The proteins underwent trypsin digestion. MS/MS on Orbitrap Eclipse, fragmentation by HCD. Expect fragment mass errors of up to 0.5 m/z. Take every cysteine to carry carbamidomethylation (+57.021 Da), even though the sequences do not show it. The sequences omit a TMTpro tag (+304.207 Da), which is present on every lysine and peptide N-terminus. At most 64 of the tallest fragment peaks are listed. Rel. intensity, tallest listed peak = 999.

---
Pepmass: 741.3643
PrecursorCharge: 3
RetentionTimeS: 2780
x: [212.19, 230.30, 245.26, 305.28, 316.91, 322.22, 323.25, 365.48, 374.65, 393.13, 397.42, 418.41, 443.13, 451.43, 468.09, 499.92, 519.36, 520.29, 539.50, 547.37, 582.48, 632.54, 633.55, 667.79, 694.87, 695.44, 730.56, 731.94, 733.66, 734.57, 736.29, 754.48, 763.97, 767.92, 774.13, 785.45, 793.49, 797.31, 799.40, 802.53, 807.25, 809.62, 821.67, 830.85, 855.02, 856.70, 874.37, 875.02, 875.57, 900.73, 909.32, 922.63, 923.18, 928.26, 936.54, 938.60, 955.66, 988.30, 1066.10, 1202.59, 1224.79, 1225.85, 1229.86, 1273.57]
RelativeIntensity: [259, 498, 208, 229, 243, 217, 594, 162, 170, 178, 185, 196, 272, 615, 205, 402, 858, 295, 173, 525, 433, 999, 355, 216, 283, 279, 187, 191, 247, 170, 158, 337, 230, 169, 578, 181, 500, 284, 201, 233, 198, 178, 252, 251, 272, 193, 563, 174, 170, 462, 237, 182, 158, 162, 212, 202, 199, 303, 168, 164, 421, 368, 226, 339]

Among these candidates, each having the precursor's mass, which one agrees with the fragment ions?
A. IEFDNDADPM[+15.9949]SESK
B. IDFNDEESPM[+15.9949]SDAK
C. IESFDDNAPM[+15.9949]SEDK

Answer: A
b and y ions matched: 10 for A, 3 for B and 4 for C.

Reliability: 99%
Explained peaks: [(519.36, "a2"), (451.43, "y1"), (547.37, "b2"), (1224.79, "b8"), (499.92, "y6(2+)"), (1225.85, "b8 13C"), (754.48, "y4"), (418.41, "b1"), (809.62, "b4")]